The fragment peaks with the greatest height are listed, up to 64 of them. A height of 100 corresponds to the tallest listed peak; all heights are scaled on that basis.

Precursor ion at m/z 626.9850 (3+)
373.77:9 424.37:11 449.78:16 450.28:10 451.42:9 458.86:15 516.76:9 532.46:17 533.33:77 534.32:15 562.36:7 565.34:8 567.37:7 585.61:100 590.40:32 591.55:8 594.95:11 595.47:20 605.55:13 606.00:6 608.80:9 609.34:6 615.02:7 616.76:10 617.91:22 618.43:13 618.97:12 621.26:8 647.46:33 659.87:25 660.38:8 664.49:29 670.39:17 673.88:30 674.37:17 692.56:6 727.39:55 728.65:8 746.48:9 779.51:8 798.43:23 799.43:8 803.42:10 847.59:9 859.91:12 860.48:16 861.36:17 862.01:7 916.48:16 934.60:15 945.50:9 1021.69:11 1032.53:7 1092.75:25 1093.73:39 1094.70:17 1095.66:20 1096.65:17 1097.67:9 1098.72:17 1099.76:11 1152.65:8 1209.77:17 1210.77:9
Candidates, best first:
1) (+304.21)-QVDVTSFAGHPC(+57.02)TR - 0.99
PTMs: a TMTpro tag on the N-terminus and carbamidomethylation on C12 | Molecular formula: C74[13C]7H128N22[15N]2O25S | Mass error: -2.5 ppm | From protein: Agrin (AGRN, O00468) | Residues: 1811-1824 | Taxon: Homo sapiens | Neutral mass: 1877.933 Da
Matched peaks: y12^3+ = 450.28, y9^2+ = 516.76, b2 = 532.46, y4 = 533.33, y4 13C = 534.32, y10^2+ = 567.37, b9^2+ = 605.55, y11^2+ = 616.76, p-H2O^3+ = 621.26, b3 = 647.46, y5 = 670.39, b10^2+ = 673.88, y6 = 727.39, b4 = 746.48, y7 = 798.43, y7 13C = 799.43, b5 = 847.59, b6 = 934.60, y8 = 945.50, y9 = 1032.53, b8 = 1152.65, b9 = 1209.77, b9 13C = 1210.77

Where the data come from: Sample species: Homo sapiens. Digestion protease: trypsin. For these measurements the instrument was Orbitrap Fusion Lumos and fragmentation was done by CID. MS2 resolution: low (0.5 m/z tolerance).